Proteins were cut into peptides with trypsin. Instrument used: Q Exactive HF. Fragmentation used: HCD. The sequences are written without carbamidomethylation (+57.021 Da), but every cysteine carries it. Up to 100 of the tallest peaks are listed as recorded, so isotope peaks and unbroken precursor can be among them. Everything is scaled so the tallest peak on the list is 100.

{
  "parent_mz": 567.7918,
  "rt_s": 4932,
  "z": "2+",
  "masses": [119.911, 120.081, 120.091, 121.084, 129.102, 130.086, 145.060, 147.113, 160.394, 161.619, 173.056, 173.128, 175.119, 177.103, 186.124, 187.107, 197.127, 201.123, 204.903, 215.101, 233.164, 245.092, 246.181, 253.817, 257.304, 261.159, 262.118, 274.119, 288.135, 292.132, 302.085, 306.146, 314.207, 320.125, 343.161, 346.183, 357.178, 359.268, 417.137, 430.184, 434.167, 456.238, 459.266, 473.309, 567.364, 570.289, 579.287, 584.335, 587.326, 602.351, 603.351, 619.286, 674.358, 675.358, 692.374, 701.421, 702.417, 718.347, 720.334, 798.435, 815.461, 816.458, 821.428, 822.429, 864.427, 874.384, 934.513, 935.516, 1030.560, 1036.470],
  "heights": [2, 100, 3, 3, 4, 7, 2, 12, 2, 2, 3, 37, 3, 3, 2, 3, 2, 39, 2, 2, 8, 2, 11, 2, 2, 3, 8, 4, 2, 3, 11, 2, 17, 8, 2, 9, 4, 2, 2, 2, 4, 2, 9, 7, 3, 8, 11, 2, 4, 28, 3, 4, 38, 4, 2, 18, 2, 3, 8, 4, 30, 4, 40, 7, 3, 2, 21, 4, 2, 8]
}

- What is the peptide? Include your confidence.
  DGFNVENIVK - 99%

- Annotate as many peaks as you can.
  147.11 y1 +K; 246.18 y2 +V; 359.27 y3 +I; 473.31 y4 +N; 602.35 y5 +E; 701.42 y6 +V; 815.46 y7 +N; 173.06 b2 +DG; 320.13 b3 +F; 434.17 b4 +N; 129.10 y1-H2O; 130.09 y1-NH3; 584.34 y5-H2O; 798.44 y7-NH3; 417.14 b4-NH3; 145.06 a2; 292.13 a3; 262.12 int. FN; 343.16 int. NVE; 357.18 int. ENI; 120.08 imm(F); 121.08 imm(F) M+1; 603.35 y5 M+1; 816.46 y7 M+1
Looks chimeric with: SLLFSQLGNR [z=2] - 175.12 y1; 201.12 b2; 314.21 b3; 346.18 y3; 459.27 y4; 587.33 y5; 674.36 y6; 821.43 y7; 934.51 y8